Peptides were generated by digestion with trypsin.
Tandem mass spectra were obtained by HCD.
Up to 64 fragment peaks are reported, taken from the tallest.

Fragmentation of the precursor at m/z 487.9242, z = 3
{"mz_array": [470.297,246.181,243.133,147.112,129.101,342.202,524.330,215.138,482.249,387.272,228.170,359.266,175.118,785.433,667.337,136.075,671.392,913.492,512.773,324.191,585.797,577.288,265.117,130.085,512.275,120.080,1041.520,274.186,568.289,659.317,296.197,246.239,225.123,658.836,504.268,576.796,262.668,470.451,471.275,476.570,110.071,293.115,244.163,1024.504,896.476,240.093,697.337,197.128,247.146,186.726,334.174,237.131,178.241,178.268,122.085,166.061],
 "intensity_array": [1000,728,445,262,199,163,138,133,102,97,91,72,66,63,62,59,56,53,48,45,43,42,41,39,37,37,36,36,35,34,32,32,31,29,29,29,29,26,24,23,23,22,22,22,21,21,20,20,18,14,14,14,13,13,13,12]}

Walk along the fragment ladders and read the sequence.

The uncharged mass of the precursor at m/z 487.9242 (3+) is 1460.751 Da.

y ions, from the C-terminus, starting at water plus a proton (19.018):
y1 175.118: +156.100 = R
y2 274.186: +99.068 = V
y3 387.272: +113.086 = L/I
y4 524.330: +137.058 = H
y5 671.392: +147.062 = F
y6 785.433: +114.041 = N
y7 913.492: +128.059 = Q
The last y ion falls 548.27 short of MH+, which corresponds to unidentified residues

Result: <548.27>QNFHLVR, incomplete where a mass is shown. Mass does not tell L from I, so L stands for either.

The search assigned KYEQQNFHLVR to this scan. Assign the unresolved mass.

548.27: KYEQ, 548.259 by calculation
Calculated mass 1460.752 Da; observed 1460.751 Da.

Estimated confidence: 0.99
Identified fragments:
175.118 → y1
274.186 → y2
387.272 → y3
524.330 → y4
262.668 → y4^2+
671.392 → y5
785.433 → y6
913.492 → y7
585.797 → y9^2+
667.337 → y10^2+
896.476 → y7-17
512.773 → y8-17^2+
576.796 → y9-18^2+
577.288 → y9-17^2+
658.836 → y10-17^2+
659.317 → b5-18
482.249 → prec-17^3+
110.071 → immonium H
120.080 → immonium F
136.075 → immonium Y